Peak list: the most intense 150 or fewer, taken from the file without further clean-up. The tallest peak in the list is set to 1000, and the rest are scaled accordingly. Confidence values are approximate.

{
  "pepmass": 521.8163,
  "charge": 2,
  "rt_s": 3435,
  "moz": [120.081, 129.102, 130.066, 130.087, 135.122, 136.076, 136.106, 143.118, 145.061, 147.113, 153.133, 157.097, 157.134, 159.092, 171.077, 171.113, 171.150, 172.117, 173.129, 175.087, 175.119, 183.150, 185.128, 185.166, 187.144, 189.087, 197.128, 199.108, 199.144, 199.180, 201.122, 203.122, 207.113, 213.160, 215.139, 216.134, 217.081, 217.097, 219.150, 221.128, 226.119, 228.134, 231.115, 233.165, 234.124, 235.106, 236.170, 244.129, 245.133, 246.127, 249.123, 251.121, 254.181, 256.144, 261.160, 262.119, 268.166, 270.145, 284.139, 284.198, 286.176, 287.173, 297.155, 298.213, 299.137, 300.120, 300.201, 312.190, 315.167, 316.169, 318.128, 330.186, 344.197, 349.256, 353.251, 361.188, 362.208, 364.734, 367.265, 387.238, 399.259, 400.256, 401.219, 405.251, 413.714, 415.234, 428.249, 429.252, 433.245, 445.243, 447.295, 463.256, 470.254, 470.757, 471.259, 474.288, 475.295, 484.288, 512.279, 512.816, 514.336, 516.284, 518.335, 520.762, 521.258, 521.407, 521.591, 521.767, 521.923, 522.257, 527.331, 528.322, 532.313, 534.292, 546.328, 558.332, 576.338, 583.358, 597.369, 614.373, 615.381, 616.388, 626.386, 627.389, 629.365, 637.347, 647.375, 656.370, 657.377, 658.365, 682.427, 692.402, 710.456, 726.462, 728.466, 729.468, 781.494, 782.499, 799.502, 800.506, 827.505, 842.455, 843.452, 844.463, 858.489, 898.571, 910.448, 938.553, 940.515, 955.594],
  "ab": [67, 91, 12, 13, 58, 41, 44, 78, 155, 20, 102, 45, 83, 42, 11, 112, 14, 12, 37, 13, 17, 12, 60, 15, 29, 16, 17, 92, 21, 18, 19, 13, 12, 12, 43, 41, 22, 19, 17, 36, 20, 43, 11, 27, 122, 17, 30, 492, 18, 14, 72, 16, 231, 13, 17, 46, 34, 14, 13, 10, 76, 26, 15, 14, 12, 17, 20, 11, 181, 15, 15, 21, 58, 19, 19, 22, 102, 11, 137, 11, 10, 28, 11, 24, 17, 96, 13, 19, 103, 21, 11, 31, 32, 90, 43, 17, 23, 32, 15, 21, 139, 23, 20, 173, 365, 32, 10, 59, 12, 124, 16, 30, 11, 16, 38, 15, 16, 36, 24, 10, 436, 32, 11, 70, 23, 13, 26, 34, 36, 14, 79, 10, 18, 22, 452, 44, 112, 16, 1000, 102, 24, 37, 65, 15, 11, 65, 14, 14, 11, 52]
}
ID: SGVAITFLTK[+6.0201]
Confidence: 99%
Modifications: a heavy SILAC label on K10; Chemical formula: C42[13C]6H81N11O14; Calculated mass: 1041.6166 Da; Precursor error: +1.4 ppm; Intensity explained: 65%; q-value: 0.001; Protein: Probable ATP-dependent RNA helicase DDX23 (DDX23, Q9BUQ8); Location: 761-770; Observed mass: 1041.618 Da; Residues whose order the peaks leave open: none
Assigned peaks:
- Imm-F, 120.081
- int. GV-CO, 129.102
- y1-H2O, 135.122
- y1-NH3, 136.106
- int. VA-CO, 143.118
- b2, 145.061
- y1, 153.133
- int. GV, 157.097
- int. AI-CO, 157.134
- int. VA, 171.113
- int. VA isotope, 172.117
- int. AI, 185.128
- int. IT-CO, 187.144
- int. IT-H2O, 197.128
- int. IT, 215.139
- a3, 216.134
- int. TF-CO, 221.128
- b3-H2O, 226.119
- int. GVA, 228.134
- int. TF-H2O, 231.115
- int. FL-CO, 233.165
- y2-H2O, 236.170
- b3, 244.129
- b3 isotope, 245.133
- int. TF, 249.123
- y2, 254.181
- int. FL, 261.160
- int. AIT-H2O, 268.166
- int. VAI, 284.198
- int. AIT, 286.176
- a4, 287.173
- b4-H2O, 297.155
- b4, 315.167
- b4 isotope, 316.169
- int. ITF-H2O, 344.197
- y3-H2O, 349.256
- int. ITF, 362.208
- y6++, 364.734
- y3, 367.265
- y7++, 400.256
- b5, 428.249
- int. AITF, 433.245
- int. TFLT, 463.256
- int. ITFL, 475.295
- p-H2O++, 512.816
- y4, 514.336
- y5-H2O, 597.369
- y5, 615.381
- y5 isotope, 616.388
- y6-H2O, 710.456
- y6, 728.466
- y6 isotope, 729.468
- y7-H2O, 781.494
- y7-H2O isotope, 782.499
- y7, 799.502
- y7 isotope, 800.506
- y8, 898.571
- y9, 955.594

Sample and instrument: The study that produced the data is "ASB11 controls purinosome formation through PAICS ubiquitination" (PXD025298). The biological material was derived from Homo sapiens. Conditions of this sample: material: kidney cells; treatment: proteasome inhibitor MG132; dose: 1 mM; time: 16 hours; medium: SILAC DMEM with 10% dialyzed fetal bovine serum; extract: K-ε-GG ubiquitin remnant peptide enrichment; method: SILAC (heavy Arg10/Lys6 vs light), Orbitrap Elite; silac mix: ASB11 overexpression (heavy) vs empty vector (light). The digest was prepared with trypsin. For these spectra the fragmentation method was HCD.